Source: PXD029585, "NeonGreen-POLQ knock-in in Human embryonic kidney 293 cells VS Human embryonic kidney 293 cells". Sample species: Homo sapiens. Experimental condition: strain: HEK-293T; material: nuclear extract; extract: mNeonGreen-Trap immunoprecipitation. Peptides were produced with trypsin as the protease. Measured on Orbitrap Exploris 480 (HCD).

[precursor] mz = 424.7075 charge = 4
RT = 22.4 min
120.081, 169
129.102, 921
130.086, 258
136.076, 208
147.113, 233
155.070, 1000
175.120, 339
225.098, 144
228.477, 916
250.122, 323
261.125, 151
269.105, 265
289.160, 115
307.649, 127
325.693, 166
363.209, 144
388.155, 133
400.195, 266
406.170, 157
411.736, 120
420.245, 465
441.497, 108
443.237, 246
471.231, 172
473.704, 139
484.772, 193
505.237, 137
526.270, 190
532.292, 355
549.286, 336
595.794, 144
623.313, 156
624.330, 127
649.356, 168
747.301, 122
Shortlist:
1) HMHVHTSDKPYLCK, probability 50%
2) HMHVHTSDKPYICK, probability 50%
Measured neutral mass: 1694.801 Da
Fragment annotation, taking the likeliest candidate: 147.113 -> y1; 250.122 -> y2; 363.209 -> y3; 526.270 -> y4; 623.313 -> y5; 269.105 -> b2; 406.170 -> b3; 505.237 -> b4; 129.102 -> y1-H2O; 130.086 -> y1-NH3; 388.155 -> b3-H2O; 136.076 -> imm. Y